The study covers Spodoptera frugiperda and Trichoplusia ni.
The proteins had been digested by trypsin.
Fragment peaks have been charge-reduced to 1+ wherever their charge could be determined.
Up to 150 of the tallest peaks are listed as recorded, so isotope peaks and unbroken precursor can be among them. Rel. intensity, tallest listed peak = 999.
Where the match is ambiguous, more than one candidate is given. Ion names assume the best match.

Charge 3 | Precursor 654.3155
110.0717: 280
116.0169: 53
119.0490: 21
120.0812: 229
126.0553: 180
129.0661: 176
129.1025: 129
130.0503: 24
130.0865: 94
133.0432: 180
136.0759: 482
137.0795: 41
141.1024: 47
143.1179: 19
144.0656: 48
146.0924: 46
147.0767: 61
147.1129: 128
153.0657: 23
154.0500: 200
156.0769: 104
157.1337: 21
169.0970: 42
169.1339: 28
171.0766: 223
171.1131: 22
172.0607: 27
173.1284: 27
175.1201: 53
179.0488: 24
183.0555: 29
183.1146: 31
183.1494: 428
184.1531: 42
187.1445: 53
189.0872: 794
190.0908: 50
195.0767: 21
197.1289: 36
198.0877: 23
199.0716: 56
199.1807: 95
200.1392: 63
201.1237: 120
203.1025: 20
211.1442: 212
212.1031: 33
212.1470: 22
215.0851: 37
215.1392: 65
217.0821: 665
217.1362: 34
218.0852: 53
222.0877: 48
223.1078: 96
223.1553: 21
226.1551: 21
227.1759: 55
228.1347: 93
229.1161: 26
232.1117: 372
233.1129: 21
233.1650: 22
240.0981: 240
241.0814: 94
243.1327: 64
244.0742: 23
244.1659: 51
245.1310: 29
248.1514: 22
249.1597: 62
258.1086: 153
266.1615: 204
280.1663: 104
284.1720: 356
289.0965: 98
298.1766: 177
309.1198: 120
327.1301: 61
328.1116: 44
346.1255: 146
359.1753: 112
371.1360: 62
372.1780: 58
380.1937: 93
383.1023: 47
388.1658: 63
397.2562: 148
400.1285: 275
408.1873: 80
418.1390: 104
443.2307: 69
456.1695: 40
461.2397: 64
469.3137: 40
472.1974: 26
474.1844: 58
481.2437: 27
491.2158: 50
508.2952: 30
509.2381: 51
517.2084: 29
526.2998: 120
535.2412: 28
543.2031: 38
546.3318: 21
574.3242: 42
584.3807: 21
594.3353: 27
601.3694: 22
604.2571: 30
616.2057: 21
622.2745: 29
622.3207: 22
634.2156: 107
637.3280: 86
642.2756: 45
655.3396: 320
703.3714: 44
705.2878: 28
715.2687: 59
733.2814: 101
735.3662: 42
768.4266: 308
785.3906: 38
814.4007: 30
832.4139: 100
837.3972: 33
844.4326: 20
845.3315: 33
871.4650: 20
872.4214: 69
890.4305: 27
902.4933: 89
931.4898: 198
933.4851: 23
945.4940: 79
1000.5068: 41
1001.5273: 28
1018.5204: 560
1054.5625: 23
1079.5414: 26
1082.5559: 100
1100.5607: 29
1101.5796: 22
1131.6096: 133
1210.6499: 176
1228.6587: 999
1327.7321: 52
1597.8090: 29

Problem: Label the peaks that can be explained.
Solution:
147.1129 y1 +K
284.1720 y2 +H
397.2562 y3 +L
526.2998 y4 +E
768.4266 y6 +IE
931.4898 y7 +Y
1018.5204 y8 +S
1131.6096 y9 +L
1228.6587 y10 +P
1327.7321 y11 +V
217.0821 b2 +SE
346.1255 b3 +E
474.1844 b4 +Q
634.2156 b5 +C(+57.02)
733.2814 b6 +V
129.1025 y1-H2O
130.0865 y1-NH3
266.1615 y2-H2O
637.3280 y5-H2O
1000.5068 y8-H2O
1210.6499 y10-H2O
1597.8090 y13-H2O
199.0716 b2-H2O
328.1116 b3-H2O
456.1695 b4-H2O
616.2057 b5-H2O
715.2687 b6-H2O
189.0872 a2
705.2878 a6
169.1339 VP-CO internal
173.1284 LS-CO internal
183.1146 LS-H2O internal
183.1494 PL-CO internal
197.1289 VP internal
201.1237 LS internal
211.1442 PL internal
215.1392 IE-CO internal
240.0981 EQ-H2O internal
243.1327 IE internal
258.1086 EQ internal
280.1663 PLS-H2O internal
289.0965 QC(+57.02) internal
298.1766 PLS internal
372.1780 IEE internal
380.1937 ELH internal
388.1658 QC(+57.02)V internal
400.1285 EQC(+57.02)-H2O internal
418.1390 EQC(+57.02) internal
461.2397 PLSY internal
509.2381 EELH internal
517.2084 EQC(+57.02)V internal
535.2412 YIEE internal
574.3242 PLSYI internal
703.3714 PLSYIE internal
110.0717 Imm-H
133.0432 Imm-C(cam)
136.0759 Imm-Y
137.0795 Imm-Y 13C
184.1531 PL-CO internal 13C
190.0908 a2 13C
212.1470 PL internal 13C
218.0852 b2 13C

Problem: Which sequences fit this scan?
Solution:
  SEEQC(+57.02)VPLSYIEELHK, 99%

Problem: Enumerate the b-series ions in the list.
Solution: b2, b3, b4, b5 and b6.

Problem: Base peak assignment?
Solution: The signal at m/z 1228.6587 is annotated y10: the last 10 residues (PLSYIEELHK), charge 1+.